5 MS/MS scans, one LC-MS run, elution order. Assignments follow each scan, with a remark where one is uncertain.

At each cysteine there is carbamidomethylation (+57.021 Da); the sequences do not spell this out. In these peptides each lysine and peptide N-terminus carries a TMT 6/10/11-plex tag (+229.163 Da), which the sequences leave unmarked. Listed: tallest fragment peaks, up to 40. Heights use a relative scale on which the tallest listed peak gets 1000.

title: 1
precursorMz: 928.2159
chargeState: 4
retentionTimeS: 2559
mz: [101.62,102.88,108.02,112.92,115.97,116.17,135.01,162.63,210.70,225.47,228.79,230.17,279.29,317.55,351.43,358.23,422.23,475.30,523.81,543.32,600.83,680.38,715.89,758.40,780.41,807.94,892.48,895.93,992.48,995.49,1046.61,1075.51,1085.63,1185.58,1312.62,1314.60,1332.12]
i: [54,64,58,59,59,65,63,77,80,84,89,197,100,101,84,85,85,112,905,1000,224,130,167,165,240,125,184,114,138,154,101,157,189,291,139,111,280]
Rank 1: CIAKN[+0.9840]GAGQAECSCQVTVDDAPARENAK selected as M+1 (prob. 0.90)
Ions assigned: 230.17 is intact tag, 523.81 is b5^2+, 543.32 is y8^2+, 600.83 is y9^2+, 680.38 is b9^2+, 715.89 is b10^2+, 758.40 is y12^2+, 780.41 is b11^2+, 807.94 is y13^2+, 995.49 is y16^2+, 1046.61 is b5, 1075.51 is y17^2+, 1085.63 is y8, 1312.62 is b20^2+, 1332.12 is y23^2+

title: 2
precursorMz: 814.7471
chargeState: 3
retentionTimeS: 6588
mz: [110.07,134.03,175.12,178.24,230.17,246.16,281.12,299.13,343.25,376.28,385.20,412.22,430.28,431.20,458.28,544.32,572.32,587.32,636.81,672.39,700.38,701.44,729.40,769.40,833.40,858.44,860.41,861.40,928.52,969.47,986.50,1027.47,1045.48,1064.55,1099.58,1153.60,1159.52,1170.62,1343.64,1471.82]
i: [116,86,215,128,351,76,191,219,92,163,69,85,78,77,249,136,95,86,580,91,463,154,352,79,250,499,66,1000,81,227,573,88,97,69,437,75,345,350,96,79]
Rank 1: IDNQ[+0.9840]CPSNLAIQENANALAR (prob. 0.50); IDNQCPSN[+0.9840]LAIQENANALAR (prob. 0.25); IDN[+0.9840]QCPSNLAIQENANALAR (prob. 0.15)
Positional isomers that this scan does not fully resolve.
Ions assigned, taking the likeliest candidate: 175.12 is y1, 230.17 is intact tag, 246.16 is y2, 281.12 is int. PSN-18, 299.13 is int. PSN, 343.25 is b1, 412.22 is int. PSNL, 430.28 is y4, 458.28 is b2, 544.32 is y5, 572.32 is b3, 729.40 is y7, 833.40 is a5, 858.44 is y8, 861.40 is b5, 969.47 is y9-17, 986.50 is y9, 1027.47 is b7-18, 1045.48 is b7, 1099.58 is y10, 1159.52 is b8, 1170.62 is y11, 1343.64 is b10

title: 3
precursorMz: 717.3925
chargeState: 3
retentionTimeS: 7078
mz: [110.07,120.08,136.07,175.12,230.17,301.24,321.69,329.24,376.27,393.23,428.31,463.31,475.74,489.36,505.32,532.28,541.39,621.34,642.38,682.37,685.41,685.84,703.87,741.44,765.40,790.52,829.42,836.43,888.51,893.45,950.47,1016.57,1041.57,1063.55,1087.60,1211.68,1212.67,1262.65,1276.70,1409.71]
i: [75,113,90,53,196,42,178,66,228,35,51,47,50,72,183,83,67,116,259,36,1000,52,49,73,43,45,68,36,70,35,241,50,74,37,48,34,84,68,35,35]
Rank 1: YLN[+0.9840]SGAGGLAGAFVHEK (prob. 0.95)
Ions assigned: 110.07 is Imm-H, 120.08 is Imm-F, 136.07 is Imm-Y, 230.17 is intact tag, 321.69 is y3^2+, 376.27 is y1, 393.23 is b1, 505.32 is y2, 621.34 is b3, 642.38 is y3, 741.44 is y4, 765.40 is b5, 836.43 is b6, 888.51 is y5, 893.45 is b7, 950.47 is b8, 1016.57 is y7, 1063.55 is b9, 1087.60 is y8, 1262.65 is b12, 1409.71 is b13

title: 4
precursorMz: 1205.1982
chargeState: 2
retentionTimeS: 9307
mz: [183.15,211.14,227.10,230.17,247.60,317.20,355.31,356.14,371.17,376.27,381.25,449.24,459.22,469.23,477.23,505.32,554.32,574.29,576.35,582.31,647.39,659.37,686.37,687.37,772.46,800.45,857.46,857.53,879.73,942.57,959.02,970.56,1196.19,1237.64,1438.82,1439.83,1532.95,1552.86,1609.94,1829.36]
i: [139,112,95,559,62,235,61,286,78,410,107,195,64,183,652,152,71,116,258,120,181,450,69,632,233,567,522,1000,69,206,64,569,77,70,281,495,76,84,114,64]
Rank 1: SCPIIGIPEELIPLAAEK selected as M+1 (prob. 0.99)
Ions assigned: 183.15 is int. PI-28, 211.14 is int. PI, 227.10 is int. PE, 230.17 is intact tag, 317.20 is b1, 356.14 is int. PEE, 371.17 is int. CPI, 376.27 is y1, 381.25 is int. PIIG, 449.24 is a2, 459.22 is b2-18, 469.23 is int. IPEE, 477.23 is b2, 505.32 is y2, 574.29 is b3, 576.35 is y3, 582.31 is int. PEELI, 647.39 is y4, 659.37 is a4, 687.37 is b4, 772.46 is a5, 800.45 is b5, 857.53 is y6, 942.57 is a7, 970.56 is b7, 1196.19 is p-17^2+

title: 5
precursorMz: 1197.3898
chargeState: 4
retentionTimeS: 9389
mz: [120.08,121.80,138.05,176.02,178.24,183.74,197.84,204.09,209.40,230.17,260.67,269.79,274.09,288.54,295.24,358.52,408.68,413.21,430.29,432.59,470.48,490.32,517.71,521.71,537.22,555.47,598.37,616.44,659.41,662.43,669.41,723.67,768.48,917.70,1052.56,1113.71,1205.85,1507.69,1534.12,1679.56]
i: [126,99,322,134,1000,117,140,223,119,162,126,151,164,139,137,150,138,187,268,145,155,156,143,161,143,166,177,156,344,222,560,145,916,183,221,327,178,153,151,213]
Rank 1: TVPAAVPGICFLSGGM[+15.9949]SEEDATLNLNAINLCPLPKPWK selected as M+2 (prob. 0.20); TVPAAVPGICFLSGGM[+15.9949]SEEDATLN[+0.9840]LNAINLCPLPKPWK selected as M+1 (prob. 0.10); TVPAAVPGICFLSGGM[+15.9949]SEEDATLNLN[+0.9840]AINLCPLPKPWK selected as M+1 (prob. 0.10); TVPAAVPGICFLSGGM[+15.9949]SEEDATLNLNAIN[+0.9840]LCPLPKPWK selected as M+1 (prob. 0.10)
Either deamidation, or the instrument picked a heavier isotope.
Ions assigned, taking the likeliest candidate: 120.08 is Imm-F, 230.17 is intact tag, 413.21 is int. NLNA, 430.29 is b2, 598.37 is b4, 659.41 is y3, 662.43 is y7^2+, 669.41 is b5, 768.48 is b6, 1113.71 is y5

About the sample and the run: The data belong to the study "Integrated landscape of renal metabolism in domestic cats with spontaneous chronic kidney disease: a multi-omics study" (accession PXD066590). Species: Felis catus. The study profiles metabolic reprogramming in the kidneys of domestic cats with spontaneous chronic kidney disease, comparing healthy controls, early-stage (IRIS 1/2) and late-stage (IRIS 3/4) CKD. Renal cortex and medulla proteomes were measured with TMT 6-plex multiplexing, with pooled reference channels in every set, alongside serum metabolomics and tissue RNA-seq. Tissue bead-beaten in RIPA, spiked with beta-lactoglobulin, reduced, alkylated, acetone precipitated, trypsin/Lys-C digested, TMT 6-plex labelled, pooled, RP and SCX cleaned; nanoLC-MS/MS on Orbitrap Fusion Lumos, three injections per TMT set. Protease: trypsin. Instrument of acquisition: Orbitrap Fusion Lumos.